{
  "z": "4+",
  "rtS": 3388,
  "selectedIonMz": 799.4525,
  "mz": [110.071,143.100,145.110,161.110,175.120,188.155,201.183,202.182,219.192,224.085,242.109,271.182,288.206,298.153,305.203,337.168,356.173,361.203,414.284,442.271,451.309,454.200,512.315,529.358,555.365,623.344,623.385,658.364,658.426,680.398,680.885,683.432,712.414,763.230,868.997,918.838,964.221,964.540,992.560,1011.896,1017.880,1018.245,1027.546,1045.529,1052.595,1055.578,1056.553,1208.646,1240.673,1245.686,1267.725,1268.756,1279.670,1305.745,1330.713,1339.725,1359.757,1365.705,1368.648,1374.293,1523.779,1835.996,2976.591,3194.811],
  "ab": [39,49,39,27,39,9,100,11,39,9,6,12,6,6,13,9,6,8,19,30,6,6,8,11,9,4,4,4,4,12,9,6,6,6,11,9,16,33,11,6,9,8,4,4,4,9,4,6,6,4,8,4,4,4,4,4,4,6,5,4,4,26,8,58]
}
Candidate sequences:
1. [+304.2054]-HIQK[+304.2054]EDVPSERYLGYLEQLLR: 0.90
Modified residues: an iTRAQ 8-plex tag on the N-terminus and an iTRAQ 8-plex tag on K4 | Chemical formula: C130[13C]14H232N38[15N]2O41 | Monoisotopic mass: 3193.7709 Da | Mass error: +3.1 ppm | Share of listed intensity explained: 37% | Bond coverage: 8 of 20 | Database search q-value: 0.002 | Protein: Alpha-S1-casein (CSN1S1, P02662) | Residues: 95-115 | Neutral mass: 3193.781 Da | Residues whose order the peaks leave open: Q3-D6, V7-E10, Y12-E17, Q18-L19
Interpreted peaks: 110.071 [imm. H] | 175.120 [y1] | 271.182 [y2-NH3] | 288.206 [y2] | 414.284 [a1] | 442.271 [b1] | 512.315 [y4-NH3] | 529.358 [y4] | 555.365 [b2] | 680.398 [b6^2] | 712.414 [y11^2] | 964.540 [b11^2] | 1267.725 [y10] | 1359.757 [b6] | 1835.996 [y15] | 3194.811 [parent]

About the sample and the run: In terms of species, the sample is from Homo sapiens. Experimental condition: strain: Calu-3; material: cells. Peptides were generated by digestion with trypsin. Data acquired on TripleTOF 5600.